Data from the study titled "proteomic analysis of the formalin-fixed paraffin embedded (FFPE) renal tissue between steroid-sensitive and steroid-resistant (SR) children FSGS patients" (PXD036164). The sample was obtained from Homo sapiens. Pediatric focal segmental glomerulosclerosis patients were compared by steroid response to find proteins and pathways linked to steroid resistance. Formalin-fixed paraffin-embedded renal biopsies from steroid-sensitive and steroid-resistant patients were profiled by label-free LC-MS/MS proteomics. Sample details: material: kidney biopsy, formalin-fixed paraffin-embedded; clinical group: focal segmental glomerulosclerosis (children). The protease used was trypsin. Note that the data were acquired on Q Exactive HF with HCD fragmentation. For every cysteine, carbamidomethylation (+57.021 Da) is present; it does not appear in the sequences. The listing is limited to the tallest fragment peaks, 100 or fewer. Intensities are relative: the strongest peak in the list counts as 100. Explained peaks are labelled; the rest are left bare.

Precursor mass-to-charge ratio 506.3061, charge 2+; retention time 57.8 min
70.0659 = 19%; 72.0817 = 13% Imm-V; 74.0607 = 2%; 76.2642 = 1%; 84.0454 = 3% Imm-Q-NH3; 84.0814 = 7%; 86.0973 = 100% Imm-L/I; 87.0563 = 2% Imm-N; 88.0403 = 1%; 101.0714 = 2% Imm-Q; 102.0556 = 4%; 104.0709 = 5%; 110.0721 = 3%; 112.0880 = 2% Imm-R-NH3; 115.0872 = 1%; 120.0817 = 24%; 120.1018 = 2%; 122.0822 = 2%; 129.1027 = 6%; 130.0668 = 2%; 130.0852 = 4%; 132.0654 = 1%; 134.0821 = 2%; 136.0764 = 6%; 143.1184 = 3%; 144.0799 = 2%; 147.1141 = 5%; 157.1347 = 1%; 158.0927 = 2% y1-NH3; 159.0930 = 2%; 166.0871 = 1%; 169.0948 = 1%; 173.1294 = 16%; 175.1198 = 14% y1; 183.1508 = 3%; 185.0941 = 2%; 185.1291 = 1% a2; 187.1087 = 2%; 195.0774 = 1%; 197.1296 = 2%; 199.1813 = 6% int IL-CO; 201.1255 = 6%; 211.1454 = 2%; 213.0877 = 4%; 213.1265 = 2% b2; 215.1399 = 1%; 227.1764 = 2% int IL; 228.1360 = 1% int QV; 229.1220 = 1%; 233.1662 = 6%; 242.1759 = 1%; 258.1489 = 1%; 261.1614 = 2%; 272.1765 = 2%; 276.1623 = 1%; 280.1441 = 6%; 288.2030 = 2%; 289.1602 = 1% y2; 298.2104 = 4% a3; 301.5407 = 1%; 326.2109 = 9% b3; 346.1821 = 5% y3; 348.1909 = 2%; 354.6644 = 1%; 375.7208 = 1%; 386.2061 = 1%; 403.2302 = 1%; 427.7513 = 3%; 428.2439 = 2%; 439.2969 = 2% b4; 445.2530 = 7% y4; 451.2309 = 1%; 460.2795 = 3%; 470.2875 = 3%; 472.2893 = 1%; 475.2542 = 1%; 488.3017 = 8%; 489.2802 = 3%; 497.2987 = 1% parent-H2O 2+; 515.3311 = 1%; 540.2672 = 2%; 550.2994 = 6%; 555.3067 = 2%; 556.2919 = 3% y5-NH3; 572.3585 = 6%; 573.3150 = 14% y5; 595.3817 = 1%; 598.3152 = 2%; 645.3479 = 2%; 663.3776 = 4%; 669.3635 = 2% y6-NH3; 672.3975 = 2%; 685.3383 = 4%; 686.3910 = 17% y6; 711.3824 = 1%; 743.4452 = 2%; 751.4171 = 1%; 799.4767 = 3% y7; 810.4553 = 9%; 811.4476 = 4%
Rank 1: [Formyl]-LAILQVGNR
Estimated confidence: highly likely
Modifications: formylation on the N-terminus | Intensity explained: 46% | Protein: C-1-tetrahydrofolate synthase, cytoplasmic (MTHFD1, P11586) | Protein positions: 38-46 | Species: Homo sapiens | Order not shown by the fragments: L1-A2